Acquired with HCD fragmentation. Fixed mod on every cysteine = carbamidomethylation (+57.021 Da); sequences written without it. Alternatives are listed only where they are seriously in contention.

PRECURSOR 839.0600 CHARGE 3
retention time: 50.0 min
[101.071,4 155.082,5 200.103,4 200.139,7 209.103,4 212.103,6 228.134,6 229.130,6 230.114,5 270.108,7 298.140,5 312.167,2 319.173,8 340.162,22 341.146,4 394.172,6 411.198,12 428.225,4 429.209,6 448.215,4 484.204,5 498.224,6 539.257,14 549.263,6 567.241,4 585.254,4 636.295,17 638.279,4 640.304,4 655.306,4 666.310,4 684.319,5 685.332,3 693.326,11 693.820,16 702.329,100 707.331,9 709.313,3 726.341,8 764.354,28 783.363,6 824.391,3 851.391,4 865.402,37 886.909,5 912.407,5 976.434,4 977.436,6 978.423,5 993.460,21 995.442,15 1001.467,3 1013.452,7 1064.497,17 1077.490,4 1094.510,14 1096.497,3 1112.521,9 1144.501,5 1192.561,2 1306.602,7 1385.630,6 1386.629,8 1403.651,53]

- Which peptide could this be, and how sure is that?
  QVSNPEAGETVPGGQAQTGASTESGR
Estimated confidence: 0.99

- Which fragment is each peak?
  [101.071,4[a1] 155.082,5[int. PG] 200.103,4[int. QA] 200.139,7[a2] 209.103,4[?] 212.103,6[int. NP] 228.134,6[b2] 229.130,6[?] 230.114,5[int. QT] 270.108,7[?] 298.140,5[b3-NH3] 312.167,2[?] 319.173,8[y3] 340.162,22[int. PGGQ] 341.146,4[int. NPE] 394.172,6[?] 411.198,12[b4-H2O] 428.225,4[?] 429.209,6[b4] 448.215,4[y4] 484.204,5[int. PEAGE] 498.224,6[?] 539.257,14[int. PGGQAQ] 549.263,6[y5] 567.241,4[?] 585.254,4[int. PEAGET] 636.295,17[y6] 638.279,4[b6-NH3] 640.304,4[?] 655.306,4[b6] 666.310,4[?] 684.319,5[?] 685.332,3[?] 693.326,11[y15-H2O²⁺] 693.820,16[y15-NH3²⁺] 702.329,100[y15²⁺] 707.331,9[y7] 709.313,3[b7-NH3] 726.341,8[b7] 764.354,28[y8] 783.363,6[b8] 824.391,3[?] 851.391,4[?] 865.402,37[y9] 886.909,5[y19-NH3²⁺] 912.407,5[b9] 976.434,4[y10-NH3] 977.436,6[?] 978.423,5[?] 993.460,21[y10] 995.442,15[?] 1001.467,3[?] 1013.452,7[b10] 1064.497,17[y11] 1077.490,4[?] 1094.510,14[b11-H2O] 1096.497,3[?] 1112.521,9[b11] 1144.501,5[?] 1192.561,2[y12] 1306.602,7[y14] 1385.630,6[y15-H2O] 1386.629,8[y15-NH3] 1403.651,53[y15]]

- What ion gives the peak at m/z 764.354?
  m/z 764.354 represents y8, namely the last 8 residues (GASTESGR), charge 1+.

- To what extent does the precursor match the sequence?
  0.0 ppm, based on a calculated m/z of 839.0600.

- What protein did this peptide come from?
  Cornulin (CRNN, Q9UBG3), residues 389 to 414.